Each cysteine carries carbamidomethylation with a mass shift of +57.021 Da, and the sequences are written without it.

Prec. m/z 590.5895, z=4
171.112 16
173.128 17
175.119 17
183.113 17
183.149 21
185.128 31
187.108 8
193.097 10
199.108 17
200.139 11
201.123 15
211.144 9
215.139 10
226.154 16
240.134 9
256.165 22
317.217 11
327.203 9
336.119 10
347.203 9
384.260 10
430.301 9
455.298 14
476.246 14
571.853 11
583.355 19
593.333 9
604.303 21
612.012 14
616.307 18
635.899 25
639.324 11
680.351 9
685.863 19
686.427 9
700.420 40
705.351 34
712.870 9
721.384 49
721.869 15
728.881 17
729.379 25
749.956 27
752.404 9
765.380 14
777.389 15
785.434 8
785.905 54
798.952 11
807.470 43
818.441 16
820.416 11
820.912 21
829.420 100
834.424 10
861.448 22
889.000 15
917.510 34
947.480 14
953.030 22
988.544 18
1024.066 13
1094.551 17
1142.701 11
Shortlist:
#1 KALAAAGYDVEKNNSRIKLGIK (low, 50%)
#2 KALAAAGYDVEKNNSRIKLGLK (low, 50%)
I/L variants: identical fragment masses.
Ions assigned (best match): [(183.113, "b2-NH3"), (200.139, "b2"), (256.165, "internal ALA"), (317.217, "y3"), (327.203, "internal ALAA"), (336.119, "internal GYD"), (384.260, "b4"), (430.301, "y4"), (455.298, "b5"), (571.853, "y10++"), (583.355, "b7"), (612.012, "y16+++"), (635.899, "y11++"), (700.420, "y12++"), (749.956, "y13++"), (798.952, "y14-NH3++"), (807.470, "y14++"), (861.448, "b9"), (889.000, "y15++"), (917.510, "y16++"), (953.030, "y17++"), (988.544, "y18++"), (1024.066, "y19++"), (1142.701, "y10")]

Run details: Sampled organism(s): Homo sapiens. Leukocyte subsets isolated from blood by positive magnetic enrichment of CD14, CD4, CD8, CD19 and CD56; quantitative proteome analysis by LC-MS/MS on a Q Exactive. Recorded for this sample: clinical group: rheumatoid arthritis; material: CD14+ monocytes; method: LC-MS/MS Q Exactive. Protease used: trypsin. For these spectra the fragmentation method was HCD.